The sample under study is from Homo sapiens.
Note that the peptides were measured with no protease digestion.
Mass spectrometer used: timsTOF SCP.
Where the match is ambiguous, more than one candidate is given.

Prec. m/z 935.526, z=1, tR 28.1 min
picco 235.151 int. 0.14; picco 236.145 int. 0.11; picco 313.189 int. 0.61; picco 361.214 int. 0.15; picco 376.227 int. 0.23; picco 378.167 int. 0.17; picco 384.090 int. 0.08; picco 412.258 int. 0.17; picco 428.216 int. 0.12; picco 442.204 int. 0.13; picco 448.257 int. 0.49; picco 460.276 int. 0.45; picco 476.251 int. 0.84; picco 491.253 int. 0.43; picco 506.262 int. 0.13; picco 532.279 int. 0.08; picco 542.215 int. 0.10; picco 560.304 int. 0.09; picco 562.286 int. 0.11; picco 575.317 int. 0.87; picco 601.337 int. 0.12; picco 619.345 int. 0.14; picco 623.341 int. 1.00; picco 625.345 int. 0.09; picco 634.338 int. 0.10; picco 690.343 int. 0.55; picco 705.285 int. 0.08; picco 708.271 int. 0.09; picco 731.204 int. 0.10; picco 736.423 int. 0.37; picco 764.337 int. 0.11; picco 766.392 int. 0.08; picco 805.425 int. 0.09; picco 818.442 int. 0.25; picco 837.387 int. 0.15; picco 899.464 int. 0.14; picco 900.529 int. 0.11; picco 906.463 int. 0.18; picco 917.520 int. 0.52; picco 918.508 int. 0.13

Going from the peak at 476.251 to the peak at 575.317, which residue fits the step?
The residue matching the gap of 99.066 is valine (V), residue mass 99.068.

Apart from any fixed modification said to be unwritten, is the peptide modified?
No modifications to list.

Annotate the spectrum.
b3 = 313.189 | y3 = 361.214 | int IYV = 376.227 | int YVD = 378.167 | a4 = 448.257 | y4 = 460.276 | b4 = 476.251 | int IYVD = 491.253 | int YVDK = 506.262 | b5 = 575.317 | y5 = 623.341 | b6 = 690.343 | y6 = 736.423 | b7 = 818.442 | prec-H2O = 917.520 | prec-NH3 = 918.508

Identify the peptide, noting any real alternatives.
AQIYVDKV
Conf.: high

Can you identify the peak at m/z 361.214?
The ion y3 accounts for m/z 361.214: the last 3 residues (DKV), charge 1+.

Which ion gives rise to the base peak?
The peak at m/z 623.341 belongs to y5, i.e. the last 5 residues (YVDKV), charge 1+.

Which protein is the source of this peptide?
Interferon-induced protein with tetratricopeptide repeats 3 (IFIT3, O14879), residues 113 to 120.

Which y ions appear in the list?
y3, y4, y5 and y6.